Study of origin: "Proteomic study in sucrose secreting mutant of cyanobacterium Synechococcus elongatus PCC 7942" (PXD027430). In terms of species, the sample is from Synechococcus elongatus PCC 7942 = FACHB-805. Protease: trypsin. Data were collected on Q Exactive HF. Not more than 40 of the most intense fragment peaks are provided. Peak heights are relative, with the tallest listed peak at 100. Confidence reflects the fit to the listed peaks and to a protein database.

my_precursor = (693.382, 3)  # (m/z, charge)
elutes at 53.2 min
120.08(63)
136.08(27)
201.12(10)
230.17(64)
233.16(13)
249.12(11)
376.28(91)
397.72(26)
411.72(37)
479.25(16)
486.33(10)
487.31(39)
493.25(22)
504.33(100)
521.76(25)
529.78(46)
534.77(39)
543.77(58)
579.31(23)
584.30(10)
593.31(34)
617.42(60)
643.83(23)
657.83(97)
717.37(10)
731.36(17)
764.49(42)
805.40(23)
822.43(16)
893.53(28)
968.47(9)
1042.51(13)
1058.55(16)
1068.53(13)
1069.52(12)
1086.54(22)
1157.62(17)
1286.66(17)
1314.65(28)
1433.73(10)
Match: (tmt)-YRGSEYTVEFLQK(tmt)
ID confidence: very high
Runners-up: none
Modifications: a TMT 6/10/11-plex tag on the N-terminus and a TMT 6/10/11-plex tag on K13; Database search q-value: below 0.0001; Species: Synechococcus elongatus
Identified fragments:
120.08 imm(F)
136.08 imm(Y)
201.12 int TV
230.17 whole tag
376.28 y1
411.72 b5²⁺
486.33 y2-H2O
487.31 y2-NH3
493.25 b6²⁺
504.33 y2
534.77 b7-H2O²⁺
543.77 b7²⁺
584.30 b8-H2O²⁺
593.31 b8²⁺
617.42 y3
657.83 b9²⁺
731.36 b10²⁺
764.49 y4
805.40 b5-NH3
822.43 b5
893.53 y5
968.47 b6-NH3
1058.55 a7
1068.53 b7-H2O
1069.52 b7-NH3
1086.54 b7
1286.66 a9
1314.65 b9